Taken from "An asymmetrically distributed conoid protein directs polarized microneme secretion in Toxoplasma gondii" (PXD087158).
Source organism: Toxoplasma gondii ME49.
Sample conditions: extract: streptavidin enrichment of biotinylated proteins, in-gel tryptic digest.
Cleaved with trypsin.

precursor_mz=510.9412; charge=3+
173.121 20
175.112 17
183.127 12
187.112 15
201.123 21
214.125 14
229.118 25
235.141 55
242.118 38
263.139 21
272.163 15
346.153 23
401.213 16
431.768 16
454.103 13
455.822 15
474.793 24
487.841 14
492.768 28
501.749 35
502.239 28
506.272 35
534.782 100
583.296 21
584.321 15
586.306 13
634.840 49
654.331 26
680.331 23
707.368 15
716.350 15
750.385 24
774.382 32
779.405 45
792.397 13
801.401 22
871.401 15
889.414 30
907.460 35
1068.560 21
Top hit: VYTVGPLFAHAEAR (confident)
Modified residues: none; Elemental formula: C71H107N19O19; Backbone bonds with an ion: 7 of 13; Precursor neutral mass: 1529.802 Da; Order not shown by the fragments: V1-Y2, P6-L7, H10-R14
Ion assignments:
235.141,a(2)
263.139,b(2)
506.272,y(9)++
534.782,y(10)++
583.296,y(5)
584.321,y(11)++
634.840,y(12)++
654.331,y(6)
707.368,y(13)-H2O++
801.401,y(7)
1068.560,y(10)